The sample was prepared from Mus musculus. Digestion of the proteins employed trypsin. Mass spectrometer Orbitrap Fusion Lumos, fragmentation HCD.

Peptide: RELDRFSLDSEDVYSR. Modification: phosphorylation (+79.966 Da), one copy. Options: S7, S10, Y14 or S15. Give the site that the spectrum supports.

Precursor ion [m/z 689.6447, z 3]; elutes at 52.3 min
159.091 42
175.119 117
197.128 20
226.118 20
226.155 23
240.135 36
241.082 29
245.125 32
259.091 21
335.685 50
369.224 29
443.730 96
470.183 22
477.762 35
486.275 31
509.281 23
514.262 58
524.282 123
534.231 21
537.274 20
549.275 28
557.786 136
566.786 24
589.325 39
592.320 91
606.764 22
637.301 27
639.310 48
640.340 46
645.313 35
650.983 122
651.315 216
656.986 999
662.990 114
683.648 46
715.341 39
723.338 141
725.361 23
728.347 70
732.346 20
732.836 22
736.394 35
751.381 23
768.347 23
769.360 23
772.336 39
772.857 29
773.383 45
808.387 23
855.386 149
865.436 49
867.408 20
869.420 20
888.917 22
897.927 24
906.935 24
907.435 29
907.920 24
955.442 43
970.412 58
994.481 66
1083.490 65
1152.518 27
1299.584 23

The fragment evidence, y7 at 855.386, y8 at 970.412 and y9 at 1083.490, agrees with S7 but not with S10. The assignment to S7 agrees with y4 at 524.282, y7 at 855.386 and y9 at 1083.490, while the assignment to Y14 does not. Looking at y4 at 524.282, y7 at 855.386 and y9 at 1083.490, the match is with S7, not with S15. The site is S7: RELDRFS[Phospho]LDSEDVYSR.

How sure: 0.99
Peak labels: y1 175.119; y2-NH3 245.125; b5 2+ 335.685; b7-H3PO4 2+ 443.730; b4 514.262; y4 524.282; b9-H3PO4 2+ 557.786; y5 639.310; parent-H3PO4 3+ 656.986; parent-H2O 3+ 683.648; b12-H3PO4 2+ 723.338; y12-H3PO4 2+ 728.347; y6 768.347; y7 855.386; b15-H3PO4 2+ 897.927; y15-H3PO4 2+ 906.935; y15-H3PO4 2+ iso1 907.435; y8 970.412; y9 1083.490; y10-H3PO4 1152.518; b10 1299.584